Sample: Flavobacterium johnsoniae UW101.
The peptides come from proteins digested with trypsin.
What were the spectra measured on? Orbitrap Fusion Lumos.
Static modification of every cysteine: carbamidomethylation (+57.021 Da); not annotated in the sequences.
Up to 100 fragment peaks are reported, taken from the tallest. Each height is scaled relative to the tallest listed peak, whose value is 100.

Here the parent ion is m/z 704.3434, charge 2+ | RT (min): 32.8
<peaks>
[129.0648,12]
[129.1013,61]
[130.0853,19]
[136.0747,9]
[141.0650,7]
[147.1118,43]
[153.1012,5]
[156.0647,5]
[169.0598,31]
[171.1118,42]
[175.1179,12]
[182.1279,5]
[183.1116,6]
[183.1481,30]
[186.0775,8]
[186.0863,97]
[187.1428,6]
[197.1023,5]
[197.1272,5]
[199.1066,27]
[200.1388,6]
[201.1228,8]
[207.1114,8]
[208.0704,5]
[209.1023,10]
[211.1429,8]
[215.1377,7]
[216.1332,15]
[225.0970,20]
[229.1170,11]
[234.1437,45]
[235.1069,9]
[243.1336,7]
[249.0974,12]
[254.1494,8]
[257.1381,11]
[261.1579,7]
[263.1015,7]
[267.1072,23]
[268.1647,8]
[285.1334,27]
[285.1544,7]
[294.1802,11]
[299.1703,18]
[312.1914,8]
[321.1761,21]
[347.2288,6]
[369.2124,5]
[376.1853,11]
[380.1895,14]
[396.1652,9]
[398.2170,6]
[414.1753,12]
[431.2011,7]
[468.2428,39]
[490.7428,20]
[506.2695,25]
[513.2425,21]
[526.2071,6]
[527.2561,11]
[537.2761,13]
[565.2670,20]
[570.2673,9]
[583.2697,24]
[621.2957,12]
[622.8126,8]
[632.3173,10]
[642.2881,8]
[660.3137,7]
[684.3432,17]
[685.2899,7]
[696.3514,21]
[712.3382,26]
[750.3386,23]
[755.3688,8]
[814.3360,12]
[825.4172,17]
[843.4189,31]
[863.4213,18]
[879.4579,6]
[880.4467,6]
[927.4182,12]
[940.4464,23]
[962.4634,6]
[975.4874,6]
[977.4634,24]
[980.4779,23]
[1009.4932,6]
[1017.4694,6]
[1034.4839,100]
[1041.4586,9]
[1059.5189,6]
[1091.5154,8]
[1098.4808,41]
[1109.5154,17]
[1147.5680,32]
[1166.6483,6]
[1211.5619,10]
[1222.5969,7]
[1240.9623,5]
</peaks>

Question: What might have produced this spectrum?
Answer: GQLEHFIDFSSK, almost certain

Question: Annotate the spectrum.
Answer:
y1-H2O	129.1013
y1-NH3	130.0853
y1	147.1118
b2-NH3	169.0598
b2	186.0863
y2-H2O	216.1332
y2	234.1437
b3	299.1703
y3	321.1761
int FID	376.1853
int LEH	380.1895
int EHF-H2O	396.1652
int HFI	398.2170
int EHF	414.1753
y4	468.2428
y8++	490.7428
int HFID	513.2425
int LEHF	527.2561
a5	537.2761
b5	565.2670
y5	583.2697
a6	684.3432
y6	696.3514
b6	712.3382
b7	825.4172
y7	843.4189
b8	940.4464
y8-H2O	962.4634
y8	980.4779
y9-H2O	1091.5154
y9	1109.5154
y10	1222.5969

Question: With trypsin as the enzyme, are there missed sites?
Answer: Zero.